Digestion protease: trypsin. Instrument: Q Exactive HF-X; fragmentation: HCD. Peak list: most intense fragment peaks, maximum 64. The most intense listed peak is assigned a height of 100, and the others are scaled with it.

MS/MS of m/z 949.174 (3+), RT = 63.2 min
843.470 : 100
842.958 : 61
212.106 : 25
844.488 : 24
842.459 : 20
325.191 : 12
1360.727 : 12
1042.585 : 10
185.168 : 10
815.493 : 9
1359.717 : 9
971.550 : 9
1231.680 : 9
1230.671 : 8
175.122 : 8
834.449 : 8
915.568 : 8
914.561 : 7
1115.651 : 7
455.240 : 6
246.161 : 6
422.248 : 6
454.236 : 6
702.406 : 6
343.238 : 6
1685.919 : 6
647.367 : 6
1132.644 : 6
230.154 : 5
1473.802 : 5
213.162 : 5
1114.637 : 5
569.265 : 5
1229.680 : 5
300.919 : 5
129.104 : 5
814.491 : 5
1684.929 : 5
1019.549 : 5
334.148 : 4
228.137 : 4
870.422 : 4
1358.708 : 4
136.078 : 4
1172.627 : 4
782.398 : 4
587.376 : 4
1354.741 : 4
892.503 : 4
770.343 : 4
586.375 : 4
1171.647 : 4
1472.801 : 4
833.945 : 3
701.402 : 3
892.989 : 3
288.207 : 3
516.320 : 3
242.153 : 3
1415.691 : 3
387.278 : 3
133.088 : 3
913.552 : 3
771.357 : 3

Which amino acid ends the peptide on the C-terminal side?
Arginine, i.e. R.

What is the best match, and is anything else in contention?
TKIPDVTTYILNADEEAQPVMEVLR
Confidence: confident, 99%
Next best: none in contention

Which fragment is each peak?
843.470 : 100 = ?
842.958 : 61 = ?
212.106 : 25 = ?
844.488 : 24 = ?
842.459 : 20 = ?
325.191 : 12 = int(QPV)
1360.727 : 12 = ?
1042.585 : 10 = y9
185.168 : 10 = ?
815.493 : 9 = ?
1359.717 : 9 = ?
971.550 : 9 = y8
1231.680 : 9 = ?
1230.671 : 8 = ?
175.122 : 8 = y1
834.449 : 8 = ?
915.568 : 8 = ?
914.561 : 7 = ?
1115.651 : 7 = ?
455.240 : 6 = ?
246.161 : 6 = ?
422.248 : 6 = y7++
454.236 : 6 = ?
702.406 : 6 = ?
343.238 : 6 = b3
1685.919 : 6 = ?
647.367 : 6 = y5
1132.644 : 6 = b10
230.154 : 5 = b2
1473.802 : 5 = ?
213.162 : 5 = ?
1114.637 : 5 = b10-H2O
569.265 : 5 = ?
1229.680 : 5 = ?
300.919 : 5 = ?
129.104 : 5 = ?
814.491 : 5 = ?
1684.929 : 5 = ?
1019.549 : 5 = b9
334.148 : 4 = ?
228.137 : 4 = ?
870.422 : 4 = ?
1358.708 : 4 = ?
136.078 : 4 = Imm-Y
1172.627 : 4 = ?
782.398 : 4 = ?
587.376 : 4 = ?
1354.741 : 4 = ?
892.503 : 4 = ?
770.343 : 4 = ?
586.375 : 4 = ?
1171.647 : 4 = ?
1472.801 : 4 = ?
833.945 : 3 = ?
701.402 : 3 = ?
892.989 : 3 = ?
288.207 : 3 = y2
516.320 : 3 = y4
242.153 : 3 = ?
1415.691 : 3 = y12
387.278 : 3 = y3
133.088 : 3 = ?
913.552 : 3 = ?
771.357 : 3 = ?

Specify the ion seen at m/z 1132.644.
That peak, m/z 1132.644, is b10: the first 10 residues (TKIPDVTTYI), charge 1+.

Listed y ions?
y1, y2, y3, y4, y5, y7, y8, y9 and y12.

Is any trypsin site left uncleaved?
Missed cleavages: 1; C-terminal to K2.

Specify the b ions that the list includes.
b2, b3, b9 and b10.